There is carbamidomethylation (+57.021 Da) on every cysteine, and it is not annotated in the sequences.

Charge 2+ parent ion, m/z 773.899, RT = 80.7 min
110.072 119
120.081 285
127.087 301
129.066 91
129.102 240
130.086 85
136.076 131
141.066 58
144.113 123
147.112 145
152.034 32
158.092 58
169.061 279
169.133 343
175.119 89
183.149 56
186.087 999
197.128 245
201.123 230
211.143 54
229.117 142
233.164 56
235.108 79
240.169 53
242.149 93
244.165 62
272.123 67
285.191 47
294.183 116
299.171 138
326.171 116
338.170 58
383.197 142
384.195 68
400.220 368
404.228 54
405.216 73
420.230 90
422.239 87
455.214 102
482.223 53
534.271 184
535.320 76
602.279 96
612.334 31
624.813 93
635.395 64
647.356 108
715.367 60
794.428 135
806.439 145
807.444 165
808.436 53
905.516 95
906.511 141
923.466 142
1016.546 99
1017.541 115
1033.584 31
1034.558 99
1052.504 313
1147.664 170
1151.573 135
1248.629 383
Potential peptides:
  GQLPVEEFINCLK (almost certain, 99%)
Monoisotopic mass: 1545.7861 Da; Intensity explained: 47%; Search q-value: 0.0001; Taxon: Dreissena polymorpha; Order taken from the database: G1-Q2, C11-L12
Peak labels:
186.087 → b2
1248.629 → y10
1052.504 → y8
120.081 → F immonium
169.061 → b2-NH3
129.102 → y1-H2O
534.271 → y4
147.112 → y1
923.466 → y7
299.171 → b3
794.428 → y6
1151.573 → y9
326.171 → int. PVE
647.356 → y5
455.214 → int. PVEE
602.279 → int. PVEEF
624.813 → y10++
420.230 → y3
130.086 → y1-NH3
715.367 → int. PVEEFI
158.092 → a2

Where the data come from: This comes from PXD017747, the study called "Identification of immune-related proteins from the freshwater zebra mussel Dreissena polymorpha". Species of origin: Dreissena polymorpha. Protease for the digest: trypsin. The instrument in this experiment was Q Exactive HF.